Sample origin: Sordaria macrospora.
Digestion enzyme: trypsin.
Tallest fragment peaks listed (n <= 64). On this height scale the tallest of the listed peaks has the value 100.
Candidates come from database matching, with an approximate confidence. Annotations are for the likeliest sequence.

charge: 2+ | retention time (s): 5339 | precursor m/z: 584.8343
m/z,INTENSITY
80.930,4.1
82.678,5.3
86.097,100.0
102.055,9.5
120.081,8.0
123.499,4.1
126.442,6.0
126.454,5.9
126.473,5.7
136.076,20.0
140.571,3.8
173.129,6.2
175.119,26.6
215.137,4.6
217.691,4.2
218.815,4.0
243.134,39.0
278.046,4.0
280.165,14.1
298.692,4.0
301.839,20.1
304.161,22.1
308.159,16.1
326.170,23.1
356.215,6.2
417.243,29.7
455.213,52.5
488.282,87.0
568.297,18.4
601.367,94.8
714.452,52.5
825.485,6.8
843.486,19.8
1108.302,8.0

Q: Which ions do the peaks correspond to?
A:
y1	175.12
y2	304.16
y3	417.24
y4	488.28
y5	601.37
y6	714.45
y7	843.49
b3	326.17
b4	455.21
b5	568.30
y7-H2O	825.49
b3-H2O	308.16
int TL	215.14
int LE	243.13
int LEL	356.22
immonium L/I	86.10
immonium E	102.06

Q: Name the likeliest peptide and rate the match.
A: [-17.0265]-QTLELLAIER (confident)

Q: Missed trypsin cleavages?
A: None present.

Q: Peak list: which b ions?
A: b3, b4 and b5.